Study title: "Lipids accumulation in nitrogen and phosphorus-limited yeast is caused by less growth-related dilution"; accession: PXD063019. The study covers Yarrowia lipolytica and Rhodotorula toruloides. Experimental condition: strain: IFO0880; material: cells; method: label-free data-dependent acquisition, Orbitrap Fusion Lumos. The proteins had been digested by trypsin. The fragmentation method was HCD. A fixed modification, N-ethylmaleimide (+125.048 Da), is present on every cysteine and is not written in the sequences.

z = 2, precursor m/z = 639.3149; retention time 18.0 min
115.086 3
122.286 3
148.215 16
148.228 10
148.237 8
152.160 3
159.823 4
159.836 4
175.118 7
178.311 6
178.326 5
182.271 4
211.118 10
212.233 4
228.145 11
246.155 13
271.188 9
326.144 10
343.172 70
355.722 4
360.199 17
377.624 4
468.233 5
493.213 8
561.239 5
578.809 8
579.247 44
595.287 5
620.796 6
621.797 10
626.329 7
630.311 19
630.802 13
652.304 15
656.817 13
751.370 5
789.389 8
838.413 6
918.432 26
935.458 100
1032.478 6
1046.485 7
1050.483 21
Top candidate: ARDPSVYEQGR (confidence 99%)
Mods: none
Formula: C53H84N18O19
Monoisotopic mass: 1276.6160 Da
Mass error: -0.6 ppm
Share of listed intensity explained: 66%
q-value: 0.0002
Order taken from the database: A1-R2
Explained peaks: y1 +R at 175.118; y3 +QG at 360.199; y5 +YE at 652.304; y6 +V at 751.370; y7 +S at 838.413; y8 +P at 935.458; y8^2 at 468.233; y9 +D at 1050.483; b2 +AR at 228.145; b3 +D at 343.172; b6 +PSV at 626.329; b7 +Y at 789.389; b8 +E at 918.432; b9 +Q at 1046.485; y9-H2O at 1032.478; y10-NH3^2 at 595.287; b2-NH3 at 211.118; b3-NH3 at 326.144; parent-H2O^2 at 630.311; parent-NH3^2 at 630.802